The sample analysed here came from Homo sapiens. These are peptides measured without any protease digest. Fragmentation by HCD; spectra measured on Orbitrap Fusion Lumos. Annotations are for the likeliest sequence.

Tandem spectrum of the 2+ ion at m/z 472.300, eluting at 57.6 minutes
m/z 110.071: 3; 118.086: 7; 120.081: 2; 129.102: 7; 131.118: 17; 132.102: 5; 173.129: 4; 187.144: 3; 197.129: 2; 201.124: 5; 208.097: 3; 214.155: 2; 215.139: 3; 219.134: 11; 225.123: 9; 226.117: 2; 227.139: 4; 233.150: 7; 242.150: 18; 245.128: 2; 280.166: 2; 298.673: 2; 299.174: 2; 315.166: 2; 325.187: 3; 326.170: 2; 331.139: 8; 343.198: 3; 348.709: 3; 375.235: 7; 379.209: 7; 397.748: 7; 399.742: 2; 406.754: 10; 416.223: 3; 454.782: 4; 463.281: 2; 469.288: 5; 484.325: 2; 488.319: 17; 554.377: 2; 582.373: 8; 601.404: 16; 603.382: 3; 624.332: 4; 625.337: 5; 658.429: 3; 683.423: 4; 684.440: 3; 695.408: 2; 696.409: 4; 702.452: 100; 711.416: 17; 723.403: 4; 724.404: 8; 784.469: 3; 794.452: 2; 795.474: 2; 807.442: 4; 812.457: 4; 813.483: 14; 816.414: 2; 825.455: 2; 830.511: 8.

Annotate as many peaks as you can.
y6 (702.452) | b2 (242.150) | y4 (488.319) | y5 (601.404) | y7-NH3 (813.483) | y2 (219.134) | y7-H2O 2+ (406.754) | b2-NH3 (225.123) | y7 (830.511) | y1 (118.086) | y3 (375.235) | y2-H2O (201.124) | y6-H2O (684.440) | int(TI) (215.139) | b3-H2O (325.187) | b3 (343.198) | int(TI-CO) (187.144) | b3-NH3 (326.170) | int(TILR) (484.325) | int(TI-H2O) (197.129) | a2 (214.155)

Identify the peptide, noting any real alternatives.
LQTILRTV, very strong

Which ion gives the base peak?
The ion at m/z 702.452 is y6, corresponding to the last 6 residues (TILRTV), charge 1+.

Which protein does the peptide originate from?
Pseudokinase FAM20A (FAM20A, Q96MK3), residues 502 to 509.

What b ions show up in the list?
b2 and b3.

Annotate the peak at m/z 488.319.
At m/z 488.319 the ion is y4, which denotes the last 4 residues (LRTV), charge 1+.